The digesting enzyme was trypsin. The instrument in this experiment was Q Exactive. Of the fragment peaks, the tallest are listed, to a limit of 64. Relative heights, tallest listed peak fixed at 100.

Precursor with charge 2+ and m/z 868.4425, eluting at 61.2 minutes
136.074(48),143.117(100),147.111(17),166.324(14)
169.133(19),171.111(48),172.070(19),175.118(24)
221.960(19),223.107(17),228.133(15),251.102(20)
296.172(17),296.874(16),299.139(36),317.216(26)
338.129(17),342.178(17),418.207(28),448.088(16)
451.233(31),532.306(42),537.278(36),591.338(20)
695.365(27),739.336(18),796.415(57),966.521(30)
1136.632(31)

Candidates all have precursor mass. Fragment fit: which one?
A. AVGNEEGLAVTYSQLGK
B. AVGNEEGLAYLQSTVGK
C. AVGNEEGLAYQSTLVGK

A, AVGNEEGLAVTYSQLGK. How many b and y ions does each candidate match? 10 for A, 6 for B and 6 for C.

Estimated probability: 0.99
Peak labels: imm. Y = 136.074; a2 = 143.117; y1 = 147.111; b2 = 171.111; int(GN) = 172.070; int(YS-CO) = 223.107; b3 = 228.133; int(YS) = 251.102; y3 = 317.216; b4 = 342.178; y5 = 532.306; y6 = 695.365; y7 = 796.415; y9 = 966.521; y11 = 1136.632